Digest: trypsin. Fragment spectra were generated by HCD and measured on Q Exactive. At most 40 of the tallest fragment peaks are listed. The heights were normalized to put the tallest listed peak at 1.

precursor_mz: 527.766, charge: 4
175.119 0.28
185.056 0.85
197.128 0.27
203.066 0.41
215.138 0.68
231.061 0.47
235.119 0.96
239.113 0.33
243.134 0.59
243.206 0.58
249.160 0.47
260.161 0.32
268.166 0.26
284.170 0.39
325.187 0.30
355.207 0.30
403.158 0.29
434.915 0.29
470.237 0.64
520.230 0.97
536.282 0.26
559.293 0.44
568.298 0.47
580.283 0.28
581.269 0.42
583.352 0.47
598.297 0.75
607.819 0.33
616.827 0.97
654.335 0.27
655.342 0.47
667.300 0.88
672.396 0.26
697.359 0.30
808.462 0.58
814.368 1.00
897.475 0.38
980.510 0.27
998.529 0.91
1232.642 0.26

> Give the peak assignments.
y2 +HK	284.17
y3 +A	355.21
y4 +D	470.24
y5 +Q	598.30
y6 +V	697.36
y8 +SL	897.48
y9 +T	998.53
y10 2+ +H	568.30
y11 +P	1232.64
y11 2+	616.83
b2 +DD	231.06
y5-H2O	580.28
y5-NH3	581.27
y9-H2O	980.51
y10-H2O 2+	559.29
y11-H2O 2+	607.82
a2	203.07
internal-PH	235.12
internal-HT	239.11
internal-PHTSL	536.28

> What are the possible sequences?
DDQQYLLPHTSLVQDAHK
Reliability: 99%

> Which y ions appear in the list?
y2, y3, y4, y5, y6, y8, y9, y10 and y11.

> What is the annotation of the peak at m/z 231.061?
Ion b2 is the peak at m/z 231.061: the first 2 residues (DD), charge 1+.

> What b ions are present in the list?
b2.